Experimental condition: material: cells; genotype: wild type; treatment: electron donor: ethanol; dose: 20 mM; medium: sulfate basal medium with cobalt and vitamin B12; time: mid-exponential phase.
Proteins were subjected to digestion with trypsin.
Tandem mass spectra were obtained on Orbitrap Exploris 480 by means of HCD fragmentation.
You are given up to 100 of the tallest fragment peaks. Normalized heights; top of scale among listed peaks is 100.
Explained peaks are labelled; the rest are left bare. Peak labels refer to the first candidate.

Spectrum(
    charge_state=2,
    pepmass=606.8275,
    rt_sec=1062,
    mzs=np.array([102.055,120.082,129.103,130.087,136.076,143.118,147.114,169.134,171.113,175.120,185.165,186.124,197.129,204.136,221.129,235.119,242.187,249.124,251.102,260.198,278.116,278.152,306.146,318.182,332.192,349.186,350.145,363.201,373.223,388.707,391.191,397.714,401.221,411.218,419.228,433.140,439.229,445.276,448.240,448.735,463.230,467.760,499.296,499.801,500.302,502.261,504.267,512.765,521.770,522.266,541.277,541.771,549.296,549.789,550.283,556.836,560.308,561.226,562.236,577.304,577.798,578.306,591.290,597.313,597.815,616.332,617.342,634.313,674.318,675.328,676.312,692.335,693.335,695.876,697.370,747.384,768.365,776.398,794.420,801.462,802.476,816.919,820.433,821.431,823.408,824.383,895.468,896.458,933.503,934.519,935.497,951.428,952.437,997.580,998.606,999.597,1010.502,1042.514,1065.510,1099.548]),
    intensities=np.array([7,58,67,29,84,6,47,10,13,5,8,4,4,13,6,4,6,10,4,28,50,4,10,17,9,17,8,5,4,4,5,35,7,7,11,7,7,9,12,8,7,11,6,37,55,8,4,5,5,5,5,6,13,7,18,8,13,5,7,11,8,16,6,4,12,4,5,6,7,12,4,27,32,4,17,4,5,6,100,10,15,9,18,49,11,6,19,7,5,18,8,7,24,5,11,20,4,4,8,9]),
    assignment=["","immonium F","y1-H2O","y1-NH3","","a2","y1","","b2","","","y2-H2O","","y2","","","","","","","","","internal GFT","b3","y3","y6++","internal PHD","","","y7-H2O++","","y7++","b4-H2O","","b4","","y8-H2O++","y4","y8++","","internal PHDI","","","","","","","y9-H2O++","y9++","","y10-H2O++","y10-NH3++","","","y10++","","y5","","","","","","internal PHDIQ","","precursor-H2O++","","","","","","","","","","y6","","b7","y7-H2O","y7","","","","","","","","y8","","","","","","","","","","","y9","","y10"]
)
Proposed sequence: LGFTPHDIQGK (0.99)
Formula: C55H85N15O16
Calculated mass: 1211.6299 Da
Error: +8.7 ppm
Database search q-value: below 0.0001
From protein: Heterodisulfide reductase subunit C (C3Y92_00555, A0A4P6HL63)
Protein positions: 160-170
Measured neutral mass: 1211.640 Da
Stretches of unproven order: none